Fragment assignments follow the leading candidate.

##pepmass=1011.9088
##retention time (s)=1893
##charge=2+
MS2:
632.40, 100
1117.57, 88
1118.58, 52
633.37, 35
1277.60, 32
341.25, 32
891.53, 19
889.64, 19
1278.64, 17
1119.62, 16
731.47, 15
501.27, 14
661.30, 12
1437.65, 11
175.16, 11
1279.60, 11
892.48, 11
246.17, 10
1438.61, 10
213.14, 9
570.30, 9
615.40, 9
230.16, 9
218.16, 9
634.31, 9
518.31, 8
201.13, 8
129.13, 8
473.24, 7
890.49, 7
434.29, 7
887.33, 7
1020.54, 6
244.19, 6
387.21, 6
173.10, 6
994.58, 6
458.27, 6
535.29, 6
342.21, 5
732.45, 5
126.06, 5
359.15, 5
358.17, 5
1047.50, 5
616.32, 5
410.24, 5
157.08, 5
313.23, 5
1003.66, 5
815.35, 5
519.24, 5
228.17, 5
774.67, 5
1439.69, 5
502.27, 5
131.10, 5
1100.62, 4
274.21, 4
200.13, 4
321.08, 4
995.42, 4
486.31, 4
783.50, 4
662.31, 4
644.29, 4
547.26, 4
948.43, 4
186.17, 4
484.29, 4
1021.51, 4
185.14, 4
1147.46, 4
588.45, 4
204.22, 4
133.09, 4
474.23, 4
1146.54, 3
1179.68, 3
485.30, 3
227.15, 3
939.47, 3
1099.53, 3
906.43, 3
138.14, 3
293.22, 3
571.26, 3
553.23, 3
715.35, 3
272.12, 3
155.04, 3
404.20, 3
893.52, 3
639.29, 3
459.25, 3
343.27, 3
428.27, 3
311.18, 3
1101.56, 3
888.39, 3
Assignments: 131.10 = a1; 175.16 = y1; 218.16 = a2; 228.17 = b2-H2O; 246.17 = b2; 274.21 = y2; 434.29 = y3; 458.27 = b4; 518.31 = y4-NH3; 535.29 = y4; 615.40 = y5-NH3; 632.40 = y5; 633.37 = y5 isotope; 639.29 = y10 2+; 731.47 = y6; 732.45 = y6 isotope; 889.64 = y14 2+; 891.53 = y7; 892.48 = y7 isotope; 906.43 = b7; 1020.54 = y8; 1021.51 = y8 isotope; 1099.53 = y9-H2O; 1100.62 = y9-NH3; 1101.56 = y9-NH3 isotope; 1117.57 = y9; 1118.58 = y9 isotope; 1277.60 = y10; 1278.64 = y10 isotope; 1437.65 = y11; 1438.61 = y11 isotope
Best candidate: [Carbamidomethyl]-TSPDQC[Carbamidomethyl]C[Carbamidomethyl]PEC[Carbamidomethyl]VPTC[Carbamidomethyl]VR, medium, 70%
Precursor neutral mass: 2021.803 Da

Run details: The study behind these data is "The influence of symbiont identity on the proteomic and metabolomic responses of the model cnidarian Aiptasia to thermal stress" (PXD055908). Derived from Exaiptasia diaphana. Recorded for this sample: material: host tissue fraction (symbionts removed). Proteolysis: trypsin. Fragmentation by HCD; spectra measured on Orbitrap Fusion Lumos. The fragment scans are low resolution (about ±0.5 m/z).